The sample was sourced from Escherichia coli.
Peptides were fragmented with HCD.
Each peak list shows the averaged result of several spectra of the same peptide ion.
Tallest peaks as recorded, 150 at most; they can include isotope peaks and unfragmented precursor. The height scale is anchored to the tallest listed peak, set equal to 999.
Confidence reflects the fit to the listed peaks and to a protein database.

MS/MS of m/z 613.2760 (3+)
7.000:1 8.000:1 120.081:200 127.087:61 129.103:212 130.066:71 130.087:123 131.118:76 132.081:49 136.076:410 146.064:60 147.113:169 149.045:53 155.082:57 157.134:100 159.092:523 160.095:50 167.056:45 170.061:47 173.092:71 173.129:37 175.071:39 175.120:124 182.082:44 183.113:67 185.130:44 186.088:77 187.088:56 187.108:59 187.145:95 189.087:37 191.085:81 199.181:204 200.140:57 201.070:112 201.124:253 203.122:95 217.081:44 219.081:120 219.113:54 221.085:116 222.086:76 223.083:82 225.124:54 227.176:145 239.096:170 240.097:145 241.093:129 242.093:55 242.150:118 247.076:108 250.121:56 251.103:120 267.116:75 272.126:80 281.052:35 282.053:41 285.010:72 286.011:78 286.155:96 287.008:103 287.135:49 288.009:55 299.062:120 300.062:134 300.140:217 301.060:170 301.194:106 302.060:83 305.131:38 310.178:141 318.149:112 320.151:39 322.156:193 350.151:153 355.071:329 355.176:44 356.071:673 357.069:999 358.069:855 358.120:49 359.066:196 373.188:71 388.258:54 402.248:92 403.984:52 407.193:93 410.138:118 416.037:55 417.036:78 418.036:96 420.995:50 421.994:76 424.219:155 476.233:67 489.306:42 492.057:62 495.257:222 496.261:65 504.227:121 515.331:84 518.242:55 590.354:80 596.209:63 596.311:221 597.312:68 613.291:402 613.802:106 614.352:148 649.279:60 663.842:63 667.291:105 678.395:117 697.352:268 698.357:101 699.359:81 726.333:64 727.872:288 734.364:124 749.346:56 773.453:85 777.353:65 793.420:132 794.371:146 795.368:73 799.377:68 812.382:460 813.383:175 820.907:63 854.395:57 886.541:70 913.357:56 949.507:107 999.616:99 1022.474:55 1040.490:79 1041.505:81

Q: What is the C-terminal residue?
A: Lysine [K].

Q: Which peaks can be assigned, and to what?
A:
y1+ 147.113
y2+ 310.178
y3+ 424.219
y4+ 495.257
y5+ 596.311
y6+ 697.352
y7+ 812.382
y9+ 1040.490
b2+ 219.081
b3+ 318.149
b4+ 504.227
b5+ 667.291
b7+ 913.357
y1-H2O+ 129.103
y1-NH3+ 130.087
y3-NH3+ 407.193
y7-H2O+ 794.371
y9-H2O+ 1022.474
b2-H2O+ 201.070
b3-H2O+ 300.140
b5-H2O+ 649.279
a2+ 191.085
a4+ 476.233
internal TAN 287.135
internal SVW-H2O 355.176
internal SVW 373.188
internal YMD 410.138
internal WYMD 596.209
immonium Y 136.076
immonium W 159.092
immonium W 13C 160.095
y4+ 13C 496.261
y5+ 13C 597.312
y6+ 13C 698.357
y6+ 13C2 699.359
y7-H2O+ 13C 795.368
y7+ 13C 813.383
y9+ 13C 1041.505

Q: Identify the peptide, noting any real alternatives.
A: MSVWYMDIDTTANYK, probability 99%

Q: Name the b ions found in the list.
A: b2, b3, b4, b5 and b7.

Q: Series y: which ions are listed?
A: y1, y2, y3, y4, y5, y6, y7 and y9.